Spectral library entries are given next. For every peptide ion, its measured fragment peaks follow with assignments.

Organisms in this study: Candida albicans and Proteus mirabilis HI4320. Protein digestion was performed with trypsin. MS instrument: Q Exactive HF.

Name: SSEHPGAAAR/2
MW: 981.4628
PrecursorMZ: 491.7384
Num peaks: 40
120.60 3
129.10 12
130.09 7
136.06 26
137.08 4
147.11 16
152.06 23
157.06 4 b2-H2O
158.09 10 y1-NH3
175.12 23 y1
214.08 5
217.36 4
217.38 5
221.10 12
226.12 7 internal PGA
229.13 4 y2-NH3
230.05 4
232.09 9
239.11 4 internal EH-CO
249.10 7 internal EH-H2O
260.20 4
267.11 13 internal EH
282.63 3
286.10 6 b3-H2O
297.16 8 internal PGAA
317.18 4
347.23 3
368.19 4 internal PGAAA
386.20 4
388.23 4 y4
413.18 9 a4
420.27 4
441.18 4 b4
445.25 16 y5
525.28 5 y6-NH3
542.30 100 y6
576.25 4
577.40 4
679.36 6 y7
698.52 4
Assignment confidence: 99%

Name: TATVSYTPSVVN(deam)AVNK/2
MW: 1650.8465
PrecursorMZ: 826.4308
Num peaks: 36
121.01 10
129.10 30 y1-H2O
136.08 37 Imm-Y
145.10 39 a2
173.09 55 b2
173.13 33 internal TV-CO
201.12 17 internal TV
216.32 34
226.12 11
230.11 12
244.13 14 y2-NH3
256.13 100 b3-H2O
261.16 29 y2
266.15 16 internal PSV-H2O
274.14 30 b3
284.16 31 internal PSV
286.14 14 internal TPS
288.15 12 internal TVS
314.43 10
327.20 18
355.20 21 b4-H2O
360.23 25 y3
431.26 52 y4
488.21 12
490.22 10
500.95 12
546.29 83 y5
569.29 20 internal PSVVN(deam)A
624.15 12
645.35 33 y6
689.78 10
716.36 10
871.60 11
928.51 75 y9
929.51 25
956.54 13
Assignment confidence: 99%